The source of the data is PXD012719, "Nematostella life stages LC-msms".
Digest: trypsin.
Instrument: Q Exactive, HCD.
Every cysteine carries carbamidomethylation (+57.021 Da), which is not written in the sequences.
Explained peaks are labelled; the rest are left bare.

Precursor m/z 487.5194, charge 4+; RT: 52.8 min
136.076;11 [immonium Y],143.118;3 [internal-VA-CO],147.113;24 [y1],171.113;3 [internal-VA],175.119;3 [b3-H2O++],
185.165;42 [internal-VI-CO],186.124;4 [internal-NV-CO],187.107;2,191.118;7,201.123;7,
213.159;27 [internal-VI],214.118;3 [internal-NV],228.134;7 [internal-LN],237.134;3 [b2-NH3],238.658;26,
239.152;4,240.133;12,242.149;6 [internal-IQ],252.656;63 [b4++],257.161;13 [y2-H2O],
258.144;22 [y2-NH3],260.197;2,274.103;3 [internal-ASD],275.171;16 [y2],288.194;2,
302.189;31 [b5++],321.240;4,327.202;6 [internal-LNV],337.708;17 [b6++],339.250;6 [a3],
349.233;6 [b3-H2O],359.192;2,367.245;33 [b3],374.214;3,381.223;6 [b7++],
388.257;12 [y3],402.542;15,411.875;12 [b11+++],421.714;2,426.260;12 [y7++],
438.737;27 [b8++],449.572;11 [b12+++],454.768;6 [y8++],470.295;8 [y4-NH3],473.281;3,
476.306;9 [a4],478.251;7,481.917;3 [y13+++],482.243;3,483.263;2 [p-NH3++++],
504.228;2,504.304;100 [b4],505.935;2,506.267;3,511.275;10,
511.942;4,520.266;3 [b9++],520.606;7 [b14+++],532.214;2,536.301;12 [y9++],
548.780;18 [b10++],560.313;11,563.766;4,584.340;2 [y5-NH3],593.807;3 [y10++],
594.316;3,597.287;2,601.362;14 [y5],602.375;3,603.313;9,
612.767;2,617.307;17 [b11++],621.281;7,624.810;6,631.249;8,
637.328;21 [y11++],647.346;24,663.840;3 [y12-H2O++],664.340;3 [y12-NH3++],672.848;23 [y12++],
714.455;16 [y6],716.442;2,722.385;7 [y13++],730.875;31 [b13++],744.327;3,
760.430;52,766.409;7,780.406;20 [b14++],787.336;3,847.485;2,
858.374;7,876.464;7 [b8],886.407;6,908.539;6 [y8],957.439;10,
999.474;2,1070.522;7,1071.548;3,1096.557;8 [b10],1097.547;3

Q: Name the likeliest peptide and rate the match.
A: RPIHVASDYGHLNVIQK (high, 99%)

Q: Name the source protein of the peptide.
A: Myotrophin (NEMVEDRAFT_v1g241764, A7RZH7), residues 37 to 53.